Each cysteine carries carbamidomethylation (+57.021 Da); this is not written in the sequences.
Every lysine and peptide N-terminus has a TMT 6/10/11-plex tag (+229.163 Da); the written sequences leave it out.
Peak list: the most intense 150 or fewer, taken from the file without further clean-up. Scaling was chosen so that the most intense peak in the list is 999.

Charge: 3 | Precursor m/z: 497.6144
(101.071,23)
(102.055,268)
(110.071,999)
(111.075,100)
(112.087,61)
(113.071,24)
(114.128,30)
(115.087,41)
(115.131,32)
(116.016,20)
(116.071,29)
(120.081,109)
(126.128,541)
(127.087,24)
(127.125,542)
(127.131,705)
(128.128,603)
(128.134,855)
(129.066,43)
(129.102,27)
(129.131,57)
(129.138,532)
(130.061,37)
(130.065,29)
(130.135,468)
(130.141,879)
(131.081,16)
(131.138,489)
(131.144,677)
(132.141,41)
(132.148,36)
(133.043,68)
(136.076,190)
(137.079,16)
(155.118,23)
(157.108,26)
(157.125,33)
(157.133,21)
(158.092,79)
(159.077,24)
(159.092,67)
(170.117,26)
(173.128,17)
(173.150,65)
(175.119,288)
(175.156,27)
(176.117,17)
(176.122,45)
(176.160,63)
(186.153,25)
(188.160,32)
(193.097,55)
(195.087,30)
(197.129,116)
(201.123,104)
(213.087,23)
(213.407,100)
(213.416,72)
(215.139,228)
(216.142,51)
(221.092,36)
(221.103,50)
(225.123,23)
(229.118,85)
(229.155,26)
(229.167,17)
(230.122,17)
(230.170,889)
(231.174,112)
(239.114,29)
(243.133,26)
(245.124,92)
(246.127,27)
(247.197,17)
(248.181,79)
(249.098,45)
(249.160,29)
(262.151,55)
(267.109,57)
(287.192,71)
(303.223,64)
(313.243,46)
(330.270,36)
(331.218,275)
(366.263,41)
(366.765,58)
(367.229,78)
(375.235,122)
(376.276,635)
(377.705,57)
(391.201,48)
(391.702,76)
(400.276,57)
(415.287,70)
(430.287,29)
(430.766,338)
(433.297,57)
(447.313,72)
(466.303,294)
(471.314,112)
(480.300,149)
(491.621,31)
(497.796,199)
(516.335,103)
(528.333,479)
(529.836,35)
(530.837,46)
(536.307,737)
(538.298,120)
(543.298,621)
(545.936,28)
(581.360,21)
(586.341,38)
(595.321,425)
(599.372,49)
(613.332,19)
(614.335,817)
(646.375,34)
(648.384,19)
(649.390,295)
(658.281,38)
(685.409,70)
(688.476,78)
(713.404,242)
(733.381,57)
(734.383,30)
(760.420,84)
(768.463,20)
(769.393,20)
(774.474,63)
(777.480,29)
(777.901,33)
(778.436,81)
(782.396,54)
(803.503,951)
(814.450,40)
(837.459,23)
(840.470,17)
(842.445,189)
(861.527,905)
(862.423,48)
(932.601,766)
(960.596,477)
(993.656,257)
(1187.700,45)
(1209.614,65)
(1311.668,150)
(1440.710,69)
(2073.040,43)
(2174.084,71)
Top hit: TPDAVELCK
Estimated probability: 0.99
Chemical formula: C59[13C]8H113N13[15N]2O20S
Calculated mass: 1489.8216 Da
Matched intensity: 50%
Backbone bonds with an ion: 7 of 8
Source protein: Acetyl-coenzyme A transporter 1 (SLC33A1, O00400)
Residues: 489-497
Measured neutral mass: 1489.821 Da
Ions assigned: 230.170 -> tag ion, 130.141 -> tag reporter, 128.134 -> tag reporter, 614.335 -> b4, 536.307 -> y2, 127.131 -> tag reporter, 131.144 -> tag reporter, 376.276 -> y1, 543.298 -> b3, 128.128 -> tag reporter, 127.125 -> tag reporter, 126.128 -> tag reporter, 129.138 -> tag reporter, 131.138 -> tag reporter, 130.135 -> tag reporter, 649.390 -> y3, 331.218 -> b1, 102.055 -> imm E, 713.404 -> b5, 842.445 -> b6, 231.174 -> tag ion iso1, 760.420 -> y4-H2O, 778.436 -> y4, 685.409 -> a5, 133.043 -> imm C(cam), 303.223 -> a1, 400.276 -> a2, 129.131 -> tag reporter, 132.141 -> tag reporter iso1, 814.450 -> a6, 586.341 -> a4, 132.148 -> tag reporter iso1

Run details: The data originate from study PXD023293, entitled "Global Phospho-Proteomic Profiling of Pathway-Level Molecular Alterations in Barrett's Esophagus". Origin (species): Homo sapiens. Conditions of this sample: material: esophageal biopsy; multiplexed: Barrett's esophagus, paired adjacent normal and non-Barrett's control biopsies. Proteins were digested with trypsin. The instrument used was Q Exactive HF-X. Multiply charged fragments may be listed at their singly charged m/z, since the data were charge-deconvoluted.